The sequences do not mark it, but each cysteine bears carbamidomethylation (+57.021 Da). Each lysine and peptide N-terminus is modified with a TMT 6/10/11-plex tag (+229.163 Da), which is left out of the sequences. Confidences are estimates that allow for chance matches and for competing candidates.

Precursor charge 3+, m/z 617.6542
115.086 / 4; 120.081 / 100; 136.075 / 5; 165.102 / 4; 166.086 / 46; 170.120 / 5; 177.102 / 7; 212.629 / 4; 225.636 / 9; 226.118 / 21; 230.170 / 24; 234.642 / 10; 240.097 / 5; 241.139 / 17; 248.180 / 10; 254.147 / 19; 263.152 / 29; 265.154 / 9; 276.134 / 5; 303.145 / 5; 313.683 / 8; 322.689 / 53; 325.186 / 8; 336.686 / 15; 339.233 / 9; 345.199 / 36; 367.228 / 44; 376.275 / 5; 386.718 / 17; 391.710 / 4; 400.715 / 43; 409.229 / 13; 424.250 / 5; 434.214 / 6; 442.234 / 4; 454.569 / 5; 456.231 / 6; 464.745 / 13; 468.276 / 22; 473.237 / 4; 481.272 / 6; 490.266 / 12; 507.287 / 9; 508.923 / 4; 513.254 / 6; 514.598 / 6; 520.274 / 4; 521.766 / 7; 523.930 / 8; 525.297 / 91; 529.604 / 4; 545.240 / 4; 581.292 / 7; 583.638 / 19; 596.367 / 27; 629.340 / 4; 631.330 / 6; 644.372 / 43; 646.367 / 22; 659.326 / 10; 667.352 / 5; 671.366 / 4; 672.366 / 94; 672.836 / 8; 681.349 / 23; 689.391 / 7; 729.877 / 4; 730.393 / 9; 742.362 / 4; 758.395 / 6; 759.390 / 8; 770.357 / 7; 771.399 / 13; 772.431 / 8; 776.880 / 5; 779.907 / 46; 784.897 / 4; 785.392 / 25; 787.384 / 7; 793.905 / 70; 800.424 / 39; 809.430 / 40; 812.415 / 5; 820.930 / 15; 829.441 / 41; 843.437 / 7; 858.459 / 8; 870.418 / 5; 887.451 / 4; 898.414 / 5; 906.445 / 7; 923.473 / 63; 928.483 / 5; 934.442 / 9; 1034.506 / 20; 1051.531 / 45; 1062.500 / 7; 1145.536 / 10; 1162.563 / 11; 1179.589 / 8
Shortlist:
- HTGFQQNYRPQVF, probability 0.99
Explained intensity: 68%
Source protein: Elongation factor Tu (CTHT_0065730, G0SGB5)
Position in protein: 365-377
Protein's organism: Chaetomium thermophilum
Specificity: one end was not made by the enzyme
Annotated peaks:
166.086,y1
265.154,y2
490.266,y4
646.367,y5
809.430,y6
923.473,y7
1051.531,y8
1179.589,y9
367.228,b1
468.276,b2
234.642,b2^2+
525.297,b3
263.152,b3^2+
672.366,b4
336.686,b4^2+
800.424,b5
400.715,b5^2+
928.483,b6
464.745,b6^2+
521.766,b7^2+
681.349,b9^2+
729.877,b10^2+
793.905,b11^2+
843.437,b12^2+
473.237,y4-NH3
629.340,y5-NH3
906.445,y7-NH3
1034.506,y8-NH3
1162.563,y9-NH3
225.636,b2-H2O^2+
507.287,b3-H2O
254.147,b3-H2O^2+
391.710,b5-H2O^2+
456.231,b6-NH3^2+
513.254,b7-NH3^2+
672.836,b9-NH3^2+
784.897,b11-H2O^2+
785.392,b11-NH3^2+
339.233,a1
644.372,a4
772.431,a5
226.118,int(PQ)
276.134,int(FQ)
325.186,int(PQV)
434.214,int(NYR)
120.081,Imm-F
136.075,Imm-Y
230.170,tag ion

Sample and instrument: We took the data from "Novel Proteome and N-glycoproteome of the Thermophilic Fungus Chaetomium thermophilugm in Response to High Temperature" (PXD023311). Organism(s): Thermochaetoides thermophila. Recorded for this sample: strain: CGMCC 3.17990; material: mycelium; medium: CCM medium; time: 3 days growth; temperature: 30, 50 and 55 °C mixed in one TMT set; fraction: 4. Proteolysis was carried out with trypsin. MS/MS on Q Exactive Plus, fragmentation by HCD.